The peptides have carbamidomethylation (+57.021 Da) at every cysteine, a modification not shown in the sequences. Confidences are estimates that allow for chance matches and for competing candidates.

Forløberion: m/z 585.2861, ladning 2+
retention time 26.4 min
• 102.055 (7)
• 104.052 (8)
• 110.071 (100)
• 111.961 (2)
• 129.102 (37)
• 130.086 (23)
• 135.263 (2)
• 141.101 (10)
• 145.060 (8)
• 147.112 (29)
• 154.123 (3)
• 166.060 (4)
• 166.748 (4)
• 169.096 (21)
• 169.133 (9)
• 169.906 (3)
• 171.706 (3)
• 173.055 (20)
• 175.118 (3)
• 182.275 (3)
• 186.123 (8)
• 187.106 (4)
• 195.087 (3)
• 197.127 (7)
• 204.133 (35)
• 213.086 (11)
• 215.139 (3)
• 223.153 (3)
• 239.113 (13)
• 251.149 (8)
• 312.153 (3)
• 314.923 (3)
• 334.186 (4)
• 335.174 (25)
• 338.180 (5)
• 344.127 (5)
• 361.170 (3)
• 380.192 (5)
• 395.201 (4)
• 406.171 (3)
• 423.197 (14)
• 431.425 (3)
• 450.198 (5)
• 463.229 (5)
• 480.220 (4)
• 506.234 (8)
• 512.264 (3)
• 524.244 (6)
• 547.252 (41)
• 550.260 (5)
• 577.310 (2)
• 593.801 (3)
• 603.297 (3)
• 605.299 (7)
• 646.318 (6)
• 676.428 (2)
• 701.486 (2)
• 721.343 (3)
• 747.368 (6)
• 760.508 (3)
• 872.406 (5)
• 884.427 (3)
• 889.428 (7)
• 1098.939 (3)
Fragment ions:
147.112	y1 +K
204.133	y2 +G
335.174	y3 +M
450.198	y4 +D
547.252	y5 +P
646.318	y6 +V
747.368	y7 +T
884.427	y8 +H
173.055	b1 +[Carbamyl]-E
423.197	b3 +IH
524.244	b4 +T
129.102	y1-H2O
130.086	y1-NH3
186.123	y2-H2O
187.106	y2-NH3
506.234	b4-H2O
605.299	b5-H2O
145.060	a1
395.201	a3
169.133	internal VP-CO
197.127	internal VP
213.086	internal PD
223.153	internal IH-CO
239.113	internal HT
251.149	internal IH
312.153	internal VPD
338.180	internal HTV
344.127	internal PDM
102.055	immonium E
104.052	immonium M
110.071	immonium H
Peptide: [Carbamyl]-EIHTVPDMGK, probability 99%
Molecular formula: C49H80N14O17S
Calculated monoisotopic mass: 1168.5547 Da
Mass error: +2.6 ppm
Intensity explained: 78%
From protein: Serine/threonine-protein phosphatase 2A activator (PTPA, Q15257)
Protein's organism: Homo sapiens
Precursor neutral mass: 1168.558 Da

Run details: The material is from Homo sapiens. Conditions of this sample: clinical group: histologically normal; time: adult; material: platelets; extract: basic reversed-phase peptide fractionation; method: basic reversed-phase fractionation, LTQ Orbitrap Velos; fraction: 22. The proteins had been digested by trypsin. Peptide fragmentation: HCD.